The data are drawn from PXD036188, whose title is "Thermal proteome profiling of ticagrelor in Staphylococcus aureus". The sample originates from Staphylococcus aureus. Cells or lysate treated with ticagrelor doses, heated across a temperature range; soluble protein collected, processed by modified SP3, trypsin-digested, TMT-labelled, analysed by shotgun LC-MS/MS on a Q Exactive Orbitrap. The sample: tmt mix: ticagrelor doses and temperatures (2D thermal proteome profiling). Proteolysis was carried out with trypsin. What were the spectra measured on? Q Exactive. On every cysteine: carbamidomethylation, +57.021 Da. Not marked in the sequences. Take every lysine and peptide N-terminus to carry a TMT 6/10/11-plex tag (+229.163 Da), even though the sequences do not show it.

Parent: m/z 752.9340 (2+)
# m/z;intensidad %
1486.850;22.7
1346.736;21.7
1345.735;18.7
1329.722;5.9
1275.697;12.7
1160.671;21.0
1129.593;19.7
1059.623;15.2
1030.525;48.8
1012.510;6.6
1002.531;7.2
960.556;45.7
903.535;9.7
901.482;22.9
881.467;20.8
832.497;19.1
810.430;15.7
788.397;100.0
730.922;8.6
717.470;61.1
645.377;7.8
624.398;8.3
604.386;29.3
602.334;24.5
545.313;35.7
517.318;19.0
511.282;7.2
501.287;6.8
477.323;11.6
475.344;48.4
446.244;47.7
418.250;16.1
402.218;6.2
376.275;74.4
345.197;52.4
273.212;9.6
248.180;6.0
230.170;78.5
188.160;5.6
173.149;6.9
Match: DTVGADIEVK
Estimated confidence: confident
Mods: only the fixed ones | Theoretical neutral mass: 1503.8550 Da | Mass error: -1.0 ppm | Share of listed intensity explained: 80% | Backbone bonds with an ion: 9 of 9 | Protein: Deoxyribose-phosphate aldolase (dra_2, A0A2I7Y9P0) | Protein positions: 171-180 | Observed mass: 1503.853 Da
Annotation:
intact tag: 230.170
b1: 345.197
y1: 376.275
a2: 418.250
b2: 446.244
y2: 475.344
a3: 517.318
b3: 545.313
b4: 602.334
y3: 604.386
y4: 717.470
b6: 788.397
y5: 832.497
b7: 901.482
y6: 903.535
y7: 960.556
a8: 1002.531
b8-H2O: 1012.510
b8: 1030.525
y8: 1059.623
b9: 1129.593
y9: 1160.671